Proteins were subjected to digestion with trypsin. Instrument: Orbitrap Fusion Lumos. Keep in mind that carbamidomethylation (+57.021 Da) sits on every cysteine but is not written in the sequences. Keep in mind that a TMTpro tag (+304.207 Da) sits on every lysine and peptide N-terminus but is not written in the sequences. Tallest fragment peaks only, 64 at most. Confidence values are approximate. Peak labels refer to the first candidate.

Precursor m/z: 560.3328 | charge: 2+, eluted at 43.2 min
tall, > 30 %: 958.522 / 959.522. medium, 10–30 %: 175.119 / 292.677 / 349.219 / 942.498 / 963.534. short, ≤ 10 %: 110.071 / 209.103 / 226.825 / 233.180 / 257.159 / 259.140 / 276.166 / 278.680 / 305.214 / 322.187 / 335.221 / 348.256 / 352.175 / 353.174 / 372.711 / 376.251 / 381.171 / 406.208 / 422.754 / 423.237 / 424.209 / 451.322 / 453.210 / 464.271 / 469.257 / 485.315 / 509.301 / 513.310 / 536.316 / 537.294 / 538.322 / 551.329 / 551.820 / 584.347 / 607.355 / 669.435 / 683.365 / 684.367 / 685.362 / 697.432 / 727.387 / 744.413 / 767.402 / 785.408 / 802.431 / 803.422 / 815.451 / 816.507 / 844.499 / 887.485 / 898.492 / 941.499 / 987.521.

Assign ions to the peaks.
  175.119 y1 +R
  276.166 y2 +T
  423.237 y3 +F
  536.316 y4 +L
  607.355 y5 +A
  744.413 y6 +H
  372.711 y6^2+
  376.251 b1 +A
  513.310 b2 +H
  584.347 b3 +A
  697.432 b4 +L
  349.219 b4^2+
  844.499 b5 +F
  422.754 b5^2+
  259.140 y2-17
  406.208 y3-17
  727.387 y6-17
  464.271 b6-18^2+
  348.256 a1
  485.315 a2
  669.435 a4
  816.507 a5
  551.329 parent-18^2+
  551.820 parent-17^2+
  322.187 internal-HAL
  469.257 internal-HALF
  110.071 Imm-H
  305.214 tag ion

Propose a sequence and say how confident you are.
AHALFTR
Match probability: 99%